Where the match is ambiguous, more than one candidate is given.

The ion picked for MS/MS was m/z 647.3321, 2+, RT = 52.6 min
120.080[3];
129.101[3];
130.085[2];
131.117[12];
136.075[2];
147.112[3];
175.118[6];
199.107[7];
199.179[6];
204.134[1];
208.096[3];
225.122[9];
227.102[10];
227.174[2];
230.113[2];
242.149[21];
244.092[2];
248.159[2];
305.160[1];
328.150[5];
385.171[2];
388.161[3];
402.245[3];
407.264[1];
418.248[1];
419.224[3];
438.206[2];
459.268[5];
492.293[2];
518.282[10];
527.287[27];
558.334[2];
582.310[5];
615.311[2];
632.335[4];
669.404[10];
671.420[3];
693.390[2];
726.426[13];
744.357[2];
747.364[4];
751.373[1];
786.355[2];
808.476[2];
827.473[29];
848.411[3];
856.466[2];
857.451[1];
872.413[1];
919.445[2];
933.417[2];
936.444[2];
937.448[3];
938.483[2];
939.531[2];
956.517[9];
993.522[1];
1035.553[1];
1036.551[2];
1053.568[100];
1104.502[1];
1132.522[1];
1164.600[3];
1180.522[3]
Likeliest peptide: TQAHYGGAFLTK
Chance of being right: 90%
Modified residues: none | Elemental formula: C59H88N16O17 | Mass error: -1.3 ppm | Backbone bonds with an ion: 8 of 11 | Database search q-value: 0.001 | Protein: Retinol dehydrogenase 5 (RDH5, Q92781) | Neutral mass: 1292.650 Da | Specificity: one end was not made by the enzyme
Ions assigned: y1-H2O = 129.101; immonium F = 120.080; y1 = 147.112; y2 = 248.159; b8-NH3^2 = 385.171; b9 = 933.417; immonium Y = 136.075; b2 = 230.113; b4 = 438.206; b8 = 786.355; y8 = 856.466; y1-NH3 = 130.085; y7 = 693.390; y9 = 993.522

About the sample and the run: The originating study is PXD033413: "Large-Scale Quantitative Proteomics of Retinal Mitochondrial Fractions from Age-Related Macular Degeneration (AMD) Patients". Derived from Homo sapiens. The protease here was trypsin. MS/MS acquired on Orbitrap Fusion Lumos.